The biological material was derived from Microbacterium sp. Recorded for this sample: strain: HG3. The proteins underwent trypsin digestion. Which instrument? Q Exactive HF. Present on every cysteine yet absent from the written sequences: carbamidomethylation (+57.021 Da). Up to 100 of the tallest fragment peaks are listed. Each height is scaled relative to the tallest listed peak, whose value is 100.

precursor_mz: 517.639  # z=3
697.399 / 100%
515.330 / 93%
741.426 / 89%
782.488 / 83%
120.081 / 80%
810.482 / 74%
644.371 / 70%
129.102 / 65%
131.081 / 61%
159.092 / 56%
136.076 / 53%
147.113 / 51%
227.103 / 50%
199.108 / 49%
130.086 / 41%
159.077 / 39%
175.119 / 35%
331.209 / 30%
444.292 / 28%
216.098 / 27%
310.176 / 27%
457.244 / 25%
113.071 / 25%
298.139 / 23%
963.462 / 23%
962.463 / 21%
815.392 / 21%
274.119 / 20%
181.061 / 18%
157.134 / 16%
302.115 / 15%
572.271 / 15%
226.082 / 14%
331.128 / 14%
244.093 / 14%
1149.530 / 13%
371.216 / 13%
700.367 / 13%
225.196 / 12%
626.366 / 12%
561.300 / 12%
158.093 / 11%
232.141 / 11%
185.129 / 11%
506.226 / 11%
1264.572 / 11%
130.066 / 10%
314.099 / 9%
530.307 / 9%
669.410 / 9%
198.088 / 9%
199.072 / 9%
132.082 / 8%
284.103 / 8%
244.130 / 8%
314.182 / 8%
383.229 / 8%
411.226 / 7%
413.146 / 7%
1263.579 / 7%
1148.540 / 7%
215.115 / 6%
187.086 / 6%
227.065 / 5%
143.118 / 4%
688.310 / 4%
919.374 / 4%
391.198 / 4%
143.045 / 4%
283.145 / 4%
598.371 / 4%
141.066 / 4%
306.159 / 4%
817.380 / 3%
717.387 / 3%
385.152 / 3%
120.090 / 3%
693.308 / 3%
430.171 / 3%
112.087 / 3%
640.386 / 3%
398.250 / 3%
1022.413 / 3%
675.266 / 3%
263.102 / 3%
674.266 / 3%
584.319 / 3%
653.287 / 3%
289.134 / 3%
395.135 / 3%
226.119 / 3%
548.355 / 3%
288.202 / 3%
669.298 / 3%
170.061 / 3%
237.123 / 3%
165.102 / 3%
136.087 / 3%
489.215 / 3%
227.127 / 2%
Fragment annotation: 112.087 = immonium R-NH3, 157.134 = a2, 158.093 = y1-NH3, 175.119 = y1, 185.129 = b2, 215.115 = y2-NH3, 232.141 = y2, 298.139 = int. PEA, 314.182 = y3-NH3, 331.209 = y3, 371.216 = y7++, 398.250 = b4, 411.226 = int. LPEA, 444.292 = y4, 515.330 = y5, 626.366 = y6-H2O, 644.371 = y6, 697.399 = b7, 741.426 = y7, 782.488 = a8, 810.482 = b8
ID: AIGRELGLPEAIVGR, tentative; alternatively AIGRELGIPEAIVGR, tentative
Measured neutral mass: 1549.895 Da
Probable second peptide in the scan: ASQDWFDKDFYK (3+), giving 147.113 = y1, 159.077 = b2, 310.176 = y2, 457.244 = y3, 572.271 = y4, 700.367 = y5, 815.392 = y6, 962.463 = y7, 1148.540 = y8